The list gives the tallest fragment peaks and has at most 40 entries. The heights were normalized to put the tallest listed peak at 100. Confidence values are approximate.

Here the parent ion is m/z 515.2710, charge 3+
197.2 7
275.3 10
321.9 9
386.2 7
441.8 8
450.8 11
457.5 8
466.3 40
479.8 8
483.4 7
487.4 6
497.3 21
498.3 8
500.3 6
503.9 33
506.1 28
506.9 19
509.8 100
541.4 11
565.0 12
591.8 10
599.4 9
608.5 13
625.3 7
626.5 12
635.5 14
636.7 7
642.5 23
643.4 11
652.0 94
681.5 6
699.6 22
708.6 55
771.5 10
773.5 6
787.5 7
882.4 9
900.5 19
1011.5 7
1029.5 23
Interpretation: KISSVEEETHEKK (confidence 99%)
Modified residues: none | Formula: C65H110N18O25 | Calculated mass: 1542.7890 Da | Mass error: +1.4 ppm | Backbone bonds with an ion: 10 of 12 | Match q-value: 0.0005 | Protein match: Myomesin-1 isoform X1 (MYOM1, A0ABM5GB75) | Protein's organism: Pogona vitticeps | Neutral mass: 1542.791 Da | Order not fixed by the main ion series: H10-E11
Annotation:
275.3: y_2 +KK
541.4: y_4 +HE
642.5: y_5 +T
321.9: y_5++
771.5: y_6 +E
900.5: y_7 +E
450.8: y_7++
1029.5: y_8 +E
565.0: y_9++ +V
608.5: y_10++ +S
652.0: y_11++ +S
708.6: y_12++ +I
773.5: b_7
635.5: b_11++
625.3: y_5-NH3
441.8: y_7-H2O++
1011.5: y_8-H2O
599.4: y_10-H2O++
497.3: b_5-H2O
626.5: b_11-H2O++
487.4: a_5
699.6: b_12++ or y_12-H2O++
643.4: y_5 13C

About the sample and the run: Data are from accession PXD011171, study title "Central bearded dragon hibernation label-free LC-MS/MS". Sample from Pogona vitticeps. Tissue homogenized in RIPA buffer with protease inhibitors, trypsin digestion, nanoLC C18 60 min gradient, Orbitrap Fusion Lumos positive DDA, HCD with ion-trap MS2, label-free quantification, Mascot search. The enzyme used for digestion was trypsin. Spectra were acquired on Orbitrap Fusion Lumos. Fragments were measured at unit resolution, so match them within 0.5 m/z.